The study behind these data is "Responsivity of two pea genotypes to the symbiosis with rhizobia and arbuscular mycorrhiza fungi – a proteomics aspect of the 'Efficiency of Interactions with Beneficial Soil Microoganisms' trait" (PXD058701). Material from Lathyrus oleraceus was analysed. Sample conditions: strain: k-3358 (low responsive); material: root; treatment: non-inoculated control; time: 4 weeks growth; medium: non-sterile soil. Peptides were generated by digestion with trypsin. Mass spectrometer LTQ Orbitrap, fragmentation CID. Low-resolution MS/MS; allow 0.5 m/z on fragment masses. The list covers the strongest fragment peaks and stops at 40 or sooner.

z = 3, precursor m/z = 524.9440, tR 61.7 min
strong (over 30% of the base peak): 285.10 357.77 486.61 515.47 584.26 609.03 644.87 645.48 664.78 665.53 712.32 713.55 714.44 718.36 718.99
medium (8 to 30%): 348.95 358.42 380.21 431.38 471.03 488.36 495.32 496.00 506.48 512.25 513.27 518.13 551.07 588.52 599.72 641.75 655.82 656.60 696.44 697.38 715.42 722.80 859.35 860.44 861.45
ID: HFLGEQFPEKVNK [near certain]
Theoretical neutral mass: 1571.8096 Da | Error: +0.3 ppm | Neutral mass: 1571.810 Da | Stretches of unproven order: G4-E5, P8-E9, K10-K13
Peak labels: 714.44 is y6, 644.87 is y11(2+), 712.32 is b6, 718.36 is y12(2+), 285.10 is b2, 357.77 is y6(2+), 584.26 is b5, 588.52 is y10(2+), 859.35 is b7, 715.42 is y6+i, 380.21 is b3-H2O, 431.38 is y7(2+), 861.45 is y7, 860.44 is b7+i, 488.36 is y4, 495.32 is y8(2+)